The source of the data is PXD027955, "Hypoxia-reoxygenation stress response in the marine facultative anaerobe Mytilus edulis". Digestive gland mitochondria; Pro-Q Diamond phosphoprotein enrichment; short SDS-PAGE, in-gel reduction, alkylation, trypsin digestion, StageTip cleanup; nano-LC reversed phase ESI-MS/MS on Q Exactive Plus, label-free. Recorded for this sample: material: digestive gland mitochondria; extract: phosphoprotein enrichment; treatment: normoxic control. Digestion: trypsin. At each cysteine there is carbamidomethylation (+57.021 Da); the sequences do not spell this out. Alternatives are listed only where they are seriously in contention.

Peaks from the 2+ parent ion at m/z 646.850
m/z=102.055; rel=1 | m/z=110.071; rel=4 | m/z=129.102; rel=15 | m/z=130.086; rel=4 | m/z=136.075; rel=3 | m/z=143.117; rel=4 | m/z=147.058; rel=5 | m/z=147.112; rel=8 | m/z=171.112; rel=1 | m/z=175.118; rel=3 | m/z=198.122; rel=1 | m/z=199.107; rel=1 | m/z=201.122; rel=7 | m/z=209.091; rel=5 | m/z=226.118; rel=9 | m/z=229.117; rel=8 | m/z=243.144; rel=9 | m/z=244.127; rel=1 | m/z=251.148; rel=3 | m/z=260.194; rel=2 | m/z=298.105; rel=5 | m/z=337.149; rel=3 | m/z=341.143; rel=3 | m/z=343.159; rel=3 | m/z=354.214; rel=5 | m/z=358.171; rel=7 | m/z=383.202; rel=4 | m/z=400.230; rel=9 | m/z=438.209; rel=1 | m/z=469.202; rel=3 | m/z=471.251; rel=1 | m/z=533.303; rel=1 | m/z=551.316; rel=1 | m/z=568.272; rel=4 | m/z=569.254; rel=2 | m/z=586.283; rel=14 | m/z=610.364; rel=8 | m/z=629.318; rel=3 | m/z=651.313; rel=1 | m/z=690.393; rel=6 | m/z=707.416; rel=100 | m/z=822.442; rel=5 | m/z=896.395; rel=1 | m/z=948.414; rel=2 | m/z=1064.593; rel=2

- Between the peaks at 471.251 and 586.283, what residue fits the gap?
  The spacing comes out at 115.032. That corresponds to aspartate (D), residue mass 115.027.

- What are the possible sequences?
  1) VENKDPPLPQR, 0.99

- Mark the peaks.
  102.055 (immonium E); 175.118 (y1+); 198.122 (internal PQ-CO); 201.122 (a2+); 226.118 (internal PQ); 229.117 (b2+); 243.144 (internal NK); 244.127 (internal KD); 343.159 (b3+); 354.214 (y6++); 358.171 (internal NKD); 383.202 (y3-NH3+); 400.230 (y3+); 471.251 (b4+); 533.303 (internal PPLPQ); 568.272 (b5-H2O+); 569.254 (b5-NH3+); 586.283 (b5+); 610.364 (y5+); 690.393 (y6-NH3+); 707.416 (y6+); 822.442 (y7+); 1064.593 (y9+)

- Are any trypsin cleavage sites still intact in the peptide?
  1, on the C-terminal side of K4.